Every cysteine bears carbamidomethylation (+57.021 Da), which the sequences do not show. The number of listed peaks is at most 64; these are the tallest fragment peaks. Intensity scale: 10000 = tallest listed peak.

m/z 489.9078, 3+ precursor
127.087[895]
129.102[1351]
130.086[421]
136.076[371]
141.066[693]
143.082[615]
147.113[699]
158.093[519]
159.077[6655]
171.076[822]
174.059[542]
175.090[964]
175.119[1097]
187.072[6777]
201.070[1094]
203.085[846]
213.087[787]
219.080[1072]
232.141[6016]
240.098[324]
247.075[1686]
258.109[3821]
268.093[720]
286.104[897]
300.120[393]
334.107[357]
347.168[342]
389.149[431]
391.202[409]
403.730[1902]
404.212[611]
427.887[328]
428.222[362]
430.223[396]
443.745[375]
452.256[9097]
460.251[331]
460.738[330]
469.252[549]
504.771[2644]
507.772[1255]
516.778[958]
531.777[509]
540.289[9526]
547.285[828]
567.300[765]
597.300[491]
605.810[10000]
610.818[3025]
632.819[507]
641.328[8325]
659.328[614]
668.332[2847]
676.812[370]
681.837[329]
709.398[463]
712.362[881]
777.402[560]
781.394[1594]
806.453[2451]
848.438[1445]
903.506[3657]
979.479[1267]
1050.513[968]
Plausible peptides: {"DAAMAARPHSIDGR": "very high, 99%"}
PTMs: none; Formula: C59H98N22O20S; Monoisotopic mass: 1466.7048 Da; Intensity explained: 62%; Source protein: Heterogeneous nuclear ribonucleoproteins A2/B1 (HNRNPA2B1, P22626); Order taken from the database: D1-A2, P8-H9
Ion assignments: 143.082 int AA, 158.093 y1-NH3+, 159.077 a2+, 175.090 int AM-CO, 175.119 y1+, 187.072 b2+, 203.085 int AM, 232.141 y2+, 240.098 b3-H2O+, 258.109 b3+, 347.168 y3+, 389.149 b4+, 391.202 y7++, 404.212 y11+++, 427.887 y12+++, 428.222 y12+++ iso1, 430.223 int MAAR, 460.251 y4+, 460.738 y8-NH3++, 469.252 y8++, 504.771 y9++, 531.777 y10-NH3++, 540.289 y10++, 547.285 y5+, 597.300 y11-NH3++, 605.810 y11++, 632.819 y12-NH3++, 641.328 y12++, 668.332 y13-NH3++, 781.394 y7+

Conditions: The sample originates from Homo sapiens. Conditions of this sample: clinical group: histologically normal; time: fetal; material: liver; extract: basic reversed-phase peptide fractionation; method: basic reversed-phase fractionation, LTQ Orbitrap Elite; fraction: 11. Fragmentation type: HCD.